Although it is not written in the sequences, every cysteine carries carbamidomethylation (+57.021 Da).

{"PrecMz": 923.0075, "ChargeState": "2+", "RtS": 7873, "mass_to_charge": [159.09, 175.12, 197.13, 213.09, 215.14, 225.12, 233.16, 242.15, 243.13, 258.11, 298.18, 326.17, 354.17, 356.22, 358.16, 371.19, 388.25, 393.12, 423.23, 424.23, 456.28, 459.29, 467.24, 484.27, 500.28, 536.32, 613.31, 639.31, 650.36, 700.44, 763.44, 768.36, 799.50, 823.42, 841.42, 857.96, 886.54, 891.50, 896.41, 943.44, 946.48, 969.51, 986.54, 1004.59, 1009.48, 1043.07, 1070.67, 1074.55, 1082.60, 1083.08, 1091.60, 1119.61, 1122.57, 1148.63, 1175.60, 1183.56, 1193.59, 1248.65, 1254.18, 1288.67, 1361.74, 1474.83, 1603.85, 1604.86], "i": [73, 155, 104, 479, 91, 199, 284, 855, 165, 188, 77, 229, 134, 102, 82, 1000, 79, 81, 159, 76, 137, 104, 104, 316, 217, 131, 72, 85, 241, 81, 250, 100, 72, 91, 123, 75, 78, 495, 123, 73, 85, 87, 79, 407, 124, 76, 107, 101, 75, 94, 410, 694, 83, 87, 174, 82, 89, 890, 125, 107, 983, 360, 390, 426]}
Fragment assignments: y_1 +R at 175.12, y_3 +FT at 423.23, y_4 +L at 536.32, y_5 +N at 650.36, y_6 +L at 763.44, y_7 +Q at 891.50, y_8 +I at 1004.59, y_9 +D at 1119.61, y_10 +E at 1248.65, y_11 +L at 1361.74, y_12 +I at 1474.83, y_13 +E at 1603.85, b_2 +LQ at 242.15, b_3 +E at 371.19, b_4 +I at 484.27, b_7 +LED at 841.42, y_14-NH3++ at 857.96, b_2-NH3 at 225.12, b_3-NH3 at 354.17, b_7-H2O at 823.42, a_4 at 456.28, int EI-CO at 215.14, int EI at 243.13, int QE at 258.11, int EIL at 356.22, int LED at 358.16, y_13 13C at 1604.86
Assignment: LQEILEDIQLNLFTR
Certainty: 99%
Chemical formula: C83H137N21O26 | Mass error: -2.1 ppm | Intensity explained: 67% | Bonds covered: 12 of 14 | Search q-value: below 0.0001 | Measured neutral mass: 1844.000 Da | Stretches of unproven order: L1-Q2, F13-T14

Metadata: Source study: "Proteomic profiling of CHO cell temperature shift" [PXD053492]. Source species: Cricetulus griseus. Experimental condition: strain: CHO-K1 (monoclonal antibody producing); material: cells; medium: SFM-II; treatment: temperature shift to 31 °C. For digestion, trypsin was used. The spectra come from Orbitrap Eclipse, and fragmentation was by HCD.